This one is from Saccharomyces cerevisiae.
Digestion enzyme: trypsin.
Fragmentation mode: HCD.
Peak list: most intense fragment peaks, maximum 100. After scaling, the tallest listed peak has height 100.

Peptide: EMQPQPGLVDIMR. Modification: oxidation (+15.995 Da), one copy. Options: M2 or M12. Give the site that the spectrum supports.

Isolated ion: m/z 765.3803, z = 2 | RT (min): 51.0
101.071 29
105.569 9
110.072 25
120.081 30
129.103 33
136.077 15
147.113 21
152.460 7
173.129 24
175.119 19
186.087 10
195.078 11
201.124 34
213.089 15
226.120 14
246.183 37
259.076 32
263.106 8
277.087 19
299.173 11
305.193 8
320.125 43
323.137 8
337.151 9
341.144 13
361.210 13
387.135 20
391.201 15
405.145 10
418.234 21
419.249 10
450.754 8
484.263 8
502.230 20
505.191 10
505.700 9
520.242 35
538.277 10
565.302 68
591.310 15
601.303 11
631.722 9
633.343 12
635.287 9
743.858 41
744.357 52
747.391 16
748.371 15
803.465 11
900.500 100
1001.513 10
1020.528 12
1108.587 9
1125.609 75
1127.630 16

The modification is on M2: EM(ox)QPQPGLVDIMR. b2+ at 277.087, y8+ at 900.500 and y10+ at 1125.609 can be explained by M2 but not by M12.

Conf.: 99%
Marked peaks:
immonium Q: 101.071
y1+: 175.119
b2-CH4SO+: 213.089
b2-H2O+: 259.076
b2+: 277.087
b3-CH4SO+: 341.144
b3-H2O+: 387.135
b3+: 405.145
y3+: 419.249
y8++: 450.754
y5+: 633.343
y8+: 900.500
y10-NH3+: 1108.587
y10+: 1125.609